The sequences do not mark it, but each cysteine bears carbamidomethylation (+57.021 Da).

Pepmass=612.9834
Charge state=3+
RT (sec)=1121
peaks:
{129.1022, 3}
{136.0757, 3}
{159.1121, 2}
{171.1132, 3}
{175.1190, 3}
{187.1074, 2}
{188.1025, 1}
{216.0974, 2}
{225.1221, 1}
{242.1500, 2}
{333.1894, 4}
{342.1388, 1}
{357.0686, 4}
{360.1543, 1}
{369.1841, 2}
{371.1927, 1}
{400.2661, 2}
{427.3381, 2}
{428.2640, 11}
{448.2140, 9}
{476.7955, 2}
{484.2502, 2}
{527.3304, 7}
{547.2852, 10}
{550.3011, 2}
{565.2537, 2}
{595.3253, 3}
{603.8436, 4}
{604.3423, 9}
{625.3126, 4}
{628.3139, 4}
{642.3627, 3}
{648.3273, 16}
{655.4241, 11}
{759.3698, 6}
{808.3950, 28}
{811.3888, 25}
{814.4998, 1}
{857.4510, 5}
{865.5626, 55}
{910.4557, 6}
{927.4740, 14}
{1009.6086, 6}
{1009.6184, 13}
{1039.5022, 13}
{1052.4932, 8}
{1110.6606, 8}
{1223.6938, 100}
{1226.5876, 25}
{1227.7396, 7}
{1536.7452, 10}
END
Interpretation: VALQEEKEVYTVDSAR, probability 0.99
Modified residues: none
Molecular formula: C79H129N21O29
Stretches of unproven order: V1-A2, L3-K7, S14-A15
Identified fragments: 136.0757 is imm. Y, 171.1132 is b2, 175.1190 is y1, 216.0974 is y4-17^2+, 333.1894 is y3, 371.1927 is int(LQE), 448.2140 is y4, 547.2852 is y5, 648.3273 is y6, 811.3888 is y7, 910.4557 is y8, 927.4740 is b8, 1039.5022 is y9, 1536.7452 is y13-17

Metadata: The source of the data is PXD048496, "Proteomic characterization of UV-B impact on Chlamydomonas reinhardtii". The sample is from Chlamydomonas reinhardtii. The sample: material: cells, membrane-enriched pellet; treatment: control (UV-B blocked); time: 16 h; medium: High Salt Medium. The proteins underwent trypsin digestion. Acquisition was done on Q Exactive HF.